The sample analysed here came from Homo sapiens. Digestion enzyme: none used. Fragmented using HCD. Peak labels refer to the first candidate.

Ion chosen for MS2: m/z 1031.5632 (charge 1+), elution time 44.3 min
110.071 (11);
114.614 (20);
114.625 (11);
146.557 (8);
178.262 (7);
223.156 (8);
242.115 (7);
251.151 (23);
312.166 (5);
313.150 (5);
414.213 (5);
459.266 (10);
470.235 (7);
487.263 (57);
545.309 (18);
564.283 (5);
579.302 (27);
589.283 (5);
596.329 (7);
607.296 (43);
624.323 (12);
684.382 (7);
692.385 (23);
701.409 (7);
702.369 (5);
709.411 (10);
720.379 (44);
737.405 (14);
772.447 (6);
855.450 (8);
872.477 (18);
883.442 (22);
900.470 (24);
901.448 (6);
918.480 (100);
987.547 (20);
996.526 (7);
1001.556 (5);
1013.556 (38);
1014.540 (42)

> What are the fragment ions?
545.309,y4
701.409,y5
772.447,y6
487.263,b5
624.323,b6
737.405,b7
900.470,b8
684.382,y5-NH3
313.150,b4-H2O
470.235,b5-NH3
607.296,b6-NH3
720.379,b7-NH3
883.442,b8-NH3
459.266,a5
596.329,a6
709.411,a7
872.477,a8
1013.556,p-H2O
1014.540,p-NH3
223.156,int HL-CO
251.151,int HL
414.213,int HLY
110.071,imm. H

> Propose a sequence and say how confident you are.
{"ASTARHLYL": "99%"}

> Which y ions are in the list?
y4, y5 and y6.